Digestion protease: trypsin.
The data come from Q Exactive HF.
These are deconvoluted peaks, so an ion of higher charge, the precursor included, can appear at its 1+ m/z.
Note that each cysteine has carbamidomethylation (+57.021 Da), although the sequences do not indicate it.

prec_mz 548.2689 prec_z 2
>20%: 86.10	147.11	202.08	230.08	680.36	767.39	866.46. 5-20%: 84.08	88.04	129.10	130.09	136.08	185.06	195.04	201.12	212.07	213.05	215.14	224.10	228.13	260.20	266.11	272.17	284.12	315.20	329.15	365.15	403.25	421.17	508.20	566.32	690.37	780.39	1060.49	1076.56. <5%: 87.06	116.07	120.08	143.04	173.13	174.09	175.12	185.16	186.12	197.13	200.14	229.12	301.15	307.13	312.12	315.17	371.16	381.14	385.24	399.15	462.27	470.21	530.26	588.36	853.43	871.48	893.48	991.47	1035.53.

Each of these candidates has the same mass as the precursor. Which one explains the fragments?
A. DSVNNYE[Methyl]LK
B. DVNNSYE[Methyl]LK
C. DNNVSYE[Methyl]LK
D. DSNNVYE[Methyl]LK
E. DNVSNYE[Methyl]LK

E
Counting the matched b and y ions gives 6 for A, 6 for B, 6 for C, 5 for D and 9 for E.

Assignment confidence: highly likely, 90%
Fragment matches: immonium K-NH3 (84.08); immonium L/I (86.10); immonium N (87.06); a1 (88.04); y1-H2O (129.10); y1-NH3 (130.09); immonium Y (136.08); y1 (147.11); a2 (202.08); b2-H2O (212.07); b2-NH3 (213.05); b2 (230.08); y2 (260.20); a3 (301.15); internal YE[Methyl] (307.13); b3-NH3 (312.12); b3 (329.15); internal SNY (365.15); y3-H2O (385.24); b4-NH3 (399.15); y3 (403.25); internal NYE[Methyl] (421.17); internal SNYE[Methyl] (508.20); y4 (566.32); y5 (680.36); y6 (767.39); y7 (866.46)